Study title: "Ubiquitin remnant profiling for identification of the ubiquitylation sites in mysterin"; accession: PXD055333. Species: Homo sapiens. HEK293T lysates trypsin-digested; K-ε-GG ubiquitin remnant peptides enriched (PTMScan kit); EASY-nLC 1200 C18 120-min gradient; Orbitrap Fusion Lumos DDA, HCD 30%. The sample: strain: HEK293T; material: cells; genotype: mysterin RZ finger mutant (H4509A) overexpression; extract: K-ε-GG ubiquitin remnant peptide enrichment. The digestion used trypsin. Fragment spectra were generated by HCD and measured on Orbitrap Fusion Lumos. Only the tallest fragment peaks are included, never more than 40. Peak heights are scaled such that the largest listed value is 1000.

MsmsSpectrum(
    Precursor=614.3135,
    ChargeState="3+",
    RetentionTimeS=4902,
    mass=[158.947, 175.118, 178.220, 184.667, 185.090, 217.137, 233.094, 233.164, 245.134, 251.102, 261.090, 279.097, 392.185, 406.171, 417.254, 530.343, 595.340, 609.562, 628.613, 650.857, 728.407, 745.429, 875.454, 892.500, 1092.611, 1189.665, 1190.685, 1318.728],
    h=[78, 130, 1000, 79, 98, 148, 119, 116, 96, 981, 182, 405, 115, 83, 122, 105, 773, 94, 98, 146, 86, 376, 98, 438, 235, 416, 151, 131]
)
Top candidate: DYIMEPSIFNTLK[GG]R (confident)
Mods: a diglycine remnant of ubiquitin on K13
Chemical formula: C82H129N21O25S
Monoisotopic mass: 1839.9189 Da
Precursor mass error: -0.1 ppm
Bond coverage: 10 of 13
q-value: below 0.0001
From protein: Negative elongation factor C/D (NELFCD, Q8IXH7)
Position in protein: 55-68
Protein's organism: Homo sapiens
Neutral mass: 1839.919 Da
Order taken from the database: D1-Y2, S7-I8, N10-T11
Assignments: 175.12: y(1), 185.09: int(PS), 217.14: int(IM-CO), 245.13: int(IM), 251.10: a(2), 261.09: b(2)-H2O, 279.10: b(2), 392.19: b(3), 417.25: y(2), 530.34: y(3), 595.34: y(9)^2+, 650.86: y(10)-H2O^2+, 728.41: y(5)-NH3, 745.43: y(5), 892.50: y(6), 1092.61: y(8), 1189.67: y(9), 1318.73: y(10)